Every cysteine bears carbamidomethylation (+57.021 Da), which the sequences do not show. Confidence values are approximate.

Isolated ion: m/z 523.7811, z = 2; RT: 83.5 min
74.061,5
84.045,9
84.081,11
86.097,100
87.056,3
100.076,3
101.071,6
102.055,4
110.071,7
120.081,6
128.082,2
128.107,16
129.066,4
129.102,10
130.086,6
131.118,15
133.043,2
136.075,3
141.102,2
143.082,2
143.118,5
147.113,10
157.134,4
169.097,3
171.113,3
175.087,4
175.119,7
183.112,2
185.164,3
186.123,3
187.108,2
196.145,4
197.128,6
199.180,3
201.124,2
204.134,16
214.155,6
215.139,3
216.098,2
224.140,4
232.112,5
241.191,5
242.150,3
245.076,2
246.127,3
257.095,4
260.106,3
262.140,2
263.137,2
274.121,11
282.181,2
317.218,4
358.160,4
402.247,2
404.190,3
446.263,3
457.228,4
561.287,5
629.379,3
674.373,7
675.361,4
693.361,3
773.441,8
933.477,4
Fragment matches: E-18 immonium 84.045, K-17 immonium 84.081, L/I immonium 86.097, E immonium 102.055, y1-18 129.102, y1-17 130.086, C(cam) immonium 133.043, internal-IG-28 143.118, y1 147.113, internal-IG 171.113, y2-18 186.123, y2-17 187.108, y2 204.134, internal-CV-28 232.112, internal-DE 245.076, a2 246.127, internal-CV 260.106, b2 274.121, y3 317.218, internal-IDE 358.160, y4 446.263, internal-VIDE 457.228, y5 561.287, y6 674.373, y7 773.441, y8 933.477
Assignment: ICVIDEIGK (0.99)
Theoretical neutral mass: 1045.5478 Da
Bond coverage: 8 of 8
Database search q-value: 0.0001
Precursor neutral mass: 1045.548 Da

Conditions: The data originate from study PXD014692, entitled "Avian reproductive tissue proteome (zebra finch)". Material from Taeniopygia guttata was analysed. Sample conditions: run type: fraction series; extract: RIPA buffer protein extract, SDS-PAGE in-gel tryptic digest. The protein sample was treated with trypsin for digestion. The spectra come from Q Exactive, and fragmentation was by HCD.